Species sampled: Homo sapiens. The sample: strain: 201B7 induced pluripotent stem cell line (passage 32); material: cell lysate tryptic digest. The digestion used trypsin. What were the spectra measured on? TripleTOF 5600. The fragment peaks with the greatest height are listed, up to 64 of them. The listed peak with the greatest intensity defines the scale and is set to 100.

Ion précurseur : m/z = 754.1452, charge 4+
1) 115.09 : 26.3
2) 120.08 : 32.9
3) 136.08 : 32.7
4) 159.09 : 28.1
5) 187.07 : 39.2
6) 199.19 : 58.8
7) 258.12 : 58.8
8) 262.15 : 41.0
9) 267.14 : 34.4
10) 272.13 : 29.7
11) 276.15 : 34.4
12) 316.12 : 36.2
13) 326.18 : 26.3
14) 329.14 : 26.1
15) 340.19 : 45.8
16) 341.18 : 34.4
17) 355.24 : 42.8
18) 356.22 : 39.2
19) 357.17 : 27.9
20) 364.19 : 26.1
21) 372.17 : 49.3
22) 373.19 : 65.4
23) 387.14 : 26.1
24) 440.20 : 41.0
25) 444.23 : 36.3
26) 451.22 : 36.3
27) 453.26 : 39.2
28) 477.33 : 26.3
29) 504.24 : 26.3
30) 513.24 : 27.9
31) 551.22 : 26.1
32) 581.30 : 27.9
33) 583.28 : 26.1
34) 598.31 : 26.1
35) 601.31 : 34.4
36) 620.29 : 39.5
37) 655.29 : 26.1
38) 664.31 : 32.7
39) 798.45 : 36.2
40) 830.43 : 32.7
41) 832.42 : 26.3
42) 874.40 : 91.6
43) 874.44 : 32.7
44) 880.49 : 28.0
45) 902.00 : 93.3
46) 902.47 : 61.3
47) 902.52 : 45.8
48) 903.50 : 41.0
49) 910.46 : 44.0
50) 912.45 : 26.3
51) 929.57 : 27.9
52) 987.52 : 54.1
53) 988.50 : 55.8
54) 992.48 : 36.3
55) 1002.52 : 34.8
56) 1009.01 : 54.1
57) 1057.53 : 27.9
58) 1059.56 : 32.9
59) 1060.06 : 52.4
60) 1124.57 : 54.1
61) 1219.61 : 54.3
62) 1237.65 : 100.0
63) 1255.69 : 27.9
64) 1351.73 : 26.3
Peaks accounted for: Imm-F 120.08; b3 355.24; y7-H2O(2+) 373.19; y11-H2O(2+) 601.31; b7 798.45; y15(2+) 830.43; b8-NH3 880.49; y8 910.46; y11 1219.61; b12-H2O 1237.65; b12 1255.69
Call: LIQAPFQVTDAAVLNNVAHTFGLMDTVK
Certainty: 0.60
Observed mass: 3012.552 Da